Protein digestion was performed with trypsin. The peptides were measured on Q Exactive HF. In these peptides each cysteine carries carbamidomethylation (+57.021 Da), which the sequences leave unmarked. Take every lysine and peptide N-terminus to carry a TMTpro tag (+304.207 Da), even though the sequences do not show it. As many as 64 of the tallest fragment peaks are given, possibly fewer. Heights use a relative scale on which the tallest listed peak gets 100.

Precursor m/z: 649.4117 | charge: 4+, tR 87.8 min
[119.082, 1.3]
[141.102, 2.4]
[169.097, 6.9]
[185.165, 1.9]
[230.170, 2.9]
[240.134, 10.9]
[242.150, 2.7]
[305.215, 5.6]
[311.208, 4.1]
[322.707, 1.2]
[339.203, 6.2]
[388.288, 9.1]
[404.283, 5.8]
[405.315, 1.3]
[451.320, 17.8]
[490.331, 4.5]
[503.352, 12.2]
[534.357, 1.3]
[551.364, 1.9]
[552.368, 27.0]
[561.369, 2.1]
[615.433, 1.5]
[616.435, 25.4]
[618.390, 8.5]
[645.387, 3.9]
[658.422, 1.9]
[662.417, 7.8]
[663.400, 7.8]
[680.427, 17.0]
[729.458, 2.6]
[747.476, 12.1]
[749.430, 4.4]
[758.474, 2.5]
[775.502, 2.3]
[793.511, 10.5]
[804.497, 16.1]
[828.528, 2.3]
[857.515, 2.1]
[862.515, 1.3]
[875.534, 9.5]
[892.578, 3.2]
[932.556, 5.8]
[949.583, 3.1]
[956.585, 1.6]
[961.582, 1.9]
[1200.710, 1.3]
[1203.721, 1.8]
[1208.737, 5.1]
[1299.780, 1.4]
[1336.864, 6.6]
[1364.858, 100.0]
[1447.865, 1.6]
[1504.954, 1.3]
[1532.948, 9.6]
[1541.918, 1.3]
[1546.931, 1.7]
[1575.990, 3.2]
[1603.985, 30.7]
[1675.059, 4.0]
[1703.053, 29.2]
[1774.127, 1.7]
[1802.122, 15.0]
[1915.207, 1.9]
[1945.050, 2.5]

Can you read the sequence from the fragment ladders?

Since the precursor at m/z 649.4117 has charge 4+, its neutral mass is 2593.618 Da.

Reading the y ions from the C-terminus, with water plus a proton (19.018) as the start:
y1 451.320: +432.302 = K(+304.21)
y2 552.368: +101.048 = T
y3 680.427: +128.059 = Q
y4 793.511: +113.084 = L/I
y5 892.578: +99.067 = V
How far from the last y ion to MH+? 1702.05 = a gap (residues unknown)

The b series goes from the N-terminus, and its starting value is a proton (1.007):
b1 404.283: +403.276 = V with the terminal +304.21
b2 503.352: +99.069 = V
b3 616.435: +113.083 = L/I
b4 747.476: +131.041 = M
b5 804.497: +57.021 = G
b6 875.534: +71.037 = A
b7 932.556: +57.022 = G
b8 1364.858: +432.302 = K(+304.21)
b10 1532.948: +168.090 = a gap that fits A + P (order open)
b11 1603.985: +71.037 = A
b12 1703.053: +99.068 = V
b13 1802.122: +99.069 = V
b14 1915.207: +113.085 = L/I
Delta mass, final b ion to full peptide (MH+ minus water): 661.41 = a gap (residues unknown)

These steps get as far as VVLMGAGK[gap 168.090]AVVLQTK, leaving the gaps open. Each L may be isoleucine.

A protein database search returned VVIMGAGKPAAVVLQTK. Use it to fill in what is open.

168.090 Da is PA, whose residues add up to 168.090.
Its calculated mass is 2593.617 Da, and the precursor gives 2593.618.

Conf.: 99%
Assignments: internal PA-CO 141.102, internal PA 169.097, internal PAA 240.134, internal LQ 242.150, cleaved tag 305.215, internal PAAV 339.203, b1 404.283, y1 451.320, internal GK 490.331, b2 503.352, y2-H2O 534.357, y2 552.368, internal AGK 561.369, b3 616.435, internal GAGK 618.390, internal AGKP 658.422, y3-H2O 662.417, y3-NH3 663.400, y3 680.427, b4-H2O 729.458, b4 747.476, y4-H2O 775.502, y4 793.511, b5 804.497, b6 875.534, y5 892.578, b7 932.556, a8 1336.864, b8 1364.858, a10 1504.954, b10 1532.948, a11 1575.990, b11 1603.985, a12 1675.059, b12 1703.053, a13 1774.127, b13 1802.122, b14 1915.207